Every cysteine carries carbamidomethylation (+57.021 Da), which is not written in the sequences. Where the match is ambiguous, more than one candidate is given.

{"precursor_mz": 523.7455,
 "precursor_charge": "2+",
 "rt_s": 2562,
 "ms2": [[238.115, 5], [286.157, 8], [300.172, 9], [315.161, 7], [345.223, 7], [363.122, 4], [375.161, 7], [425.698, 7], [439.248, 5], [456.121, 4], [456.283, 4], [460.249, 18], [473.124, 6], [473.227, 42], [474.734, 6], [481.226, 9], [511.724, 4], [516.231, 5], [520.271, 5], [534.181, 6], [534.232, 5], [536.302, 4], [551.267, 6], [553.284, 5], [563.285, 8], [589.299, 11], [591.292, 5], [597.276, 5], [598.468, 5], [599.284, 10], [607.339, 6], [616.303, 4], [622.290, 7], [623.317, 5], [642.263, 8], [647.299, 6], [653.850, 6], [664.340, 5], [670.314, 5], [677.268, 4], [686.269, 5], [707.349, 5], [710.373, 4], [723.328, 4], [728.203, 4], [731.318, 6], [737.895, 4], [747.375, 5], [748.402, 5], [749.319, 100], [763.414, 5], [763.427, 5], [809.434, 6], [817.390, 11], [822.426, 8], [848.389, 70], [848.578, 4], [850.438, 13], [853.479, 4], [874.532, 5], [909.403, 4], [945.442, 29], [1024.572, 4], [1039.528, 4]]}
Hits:
  TPVCEDIGR - 0.99
Modifications: only the fixed ones
Molecular formula: C42H71N13O16S
Theoretical neutral mass: 1045.4862 Da
Explained intensity: 48%
Cleavages seen: 6 of 8
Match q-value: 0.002
Source protein: Cytochrome b-c1 complex subunit 1, mitochondrial (UQCRC1, P31930)
Taxon: Homo sapiens
Cleavage: one end was not made by the enzyme
Order not fixed by the main ion series: I7-R9
Assignments: 345.22 (y3); 375.16 (y6++); 460.25 (y4); 473.23 (y8++); 589.30 (y5); 731.32 (y6-H2O); 749.32 (y6); 848.39 (y7); 945.44 (y8)

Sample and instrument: The sample is from Homo sapiens. Conditions of this sample: material: esophagogastric junction tissue. Proteolysis was carried out with trypsin. Acquisition instrument: autoflex.